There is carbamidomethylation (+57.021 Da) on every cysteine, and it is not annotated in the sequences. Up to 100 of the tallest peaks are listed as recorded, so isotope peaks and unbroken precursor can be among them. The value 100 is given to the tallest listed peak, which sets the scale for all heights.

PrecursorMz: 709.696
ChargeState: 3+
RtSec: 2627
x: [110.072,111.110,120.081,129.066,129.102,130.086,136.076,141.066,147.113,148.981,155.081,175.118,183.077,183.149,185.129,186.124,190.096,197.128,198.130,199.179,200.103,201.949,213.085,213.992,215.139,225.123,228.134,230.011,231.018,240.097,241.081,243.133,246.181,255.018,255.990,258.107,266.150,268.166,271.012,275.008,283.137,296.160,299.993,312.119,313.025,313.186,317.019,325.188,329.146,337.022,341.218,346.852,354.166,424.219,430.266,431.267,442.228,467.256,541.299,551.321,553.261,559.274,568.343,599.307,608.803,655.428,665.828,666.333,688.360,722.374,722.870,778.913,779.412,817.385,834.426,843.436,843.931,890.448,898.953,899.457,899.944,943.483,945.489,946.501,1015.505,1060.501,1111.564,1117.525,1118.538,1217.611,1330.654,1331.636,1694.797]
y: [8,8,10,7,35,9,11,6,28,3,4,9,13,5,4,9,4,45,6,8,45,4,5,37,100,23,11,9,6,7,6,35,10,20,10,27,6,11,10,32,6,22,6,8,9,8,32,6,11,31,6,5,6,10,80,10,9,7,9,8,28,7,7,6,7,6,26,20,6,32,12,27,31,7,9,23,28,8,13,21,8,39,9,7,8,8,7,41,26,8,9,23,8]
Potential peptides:
1. ELAQELLNVGDKEEEPSVK (99%)
Modifications: none
Chemical formula: C91H151N23O35
Matched intensity: 61%
Backbone bonds with an ion: 14 of 18
Protein match: Charged multivesicular body protein 4a (CHMP4A, Q9BY43)
Order not shown by the fragments: E1-L2, A3-Q4, P16-S17
Ions assigned: 129.102 -> y1-H2O+, 130.086 -> y1-NH3+, 147.113 -> y1+, 185.129 -> LA internal, 200.103 -> AQ internal, 215.139 -> a2+, 225.123 -> b2-H2O+, 228.134 -> LN internal, 240.097 -> QE-H2O internal, 243.133 -> b2+, 246.181 -> y2+, 258.107 -> QE internal, 296.160 -> b3-H2O+, 313.186 -> LAQ internal, 329.146 -> AQE internal, 341.218 -> LLN internal, 424.219 -> b4-H2O+, 430.266 -> y4+, 431.267 -> y4+ 13C, 442.228 -> b4+, 541.299 -> y5-H2O+, 553.261 -> b5-H2O+, 559.274 -> y10++, 608.803 -> y11++, 665.828 -> y12++, 666.333 -> y12++ 13C, 688.360 -> y6+, 722.374 -> y13++, 722.870 -> y13++ 13C, 778.913 -> y14++, 779.412 -> y14++ 13C, 817.385 -> y7+, 834.426 -> y15-H2O++, 843.436 -> y15++, 843.931 -> y15++ 13C, 898.953 -> y16-NH3++, 899.457 -> y16-NH3++ 13C, 945.489 -> y8+, 946.501 -> y8+ 13C, 1060.501 -> y9+, 1117.525 -> y10+, 1118.538 -> y10+ 13C, 1330.654 -> y12+

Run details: The biological material was derived from Homo sapiens. The fragmentation method was HCD.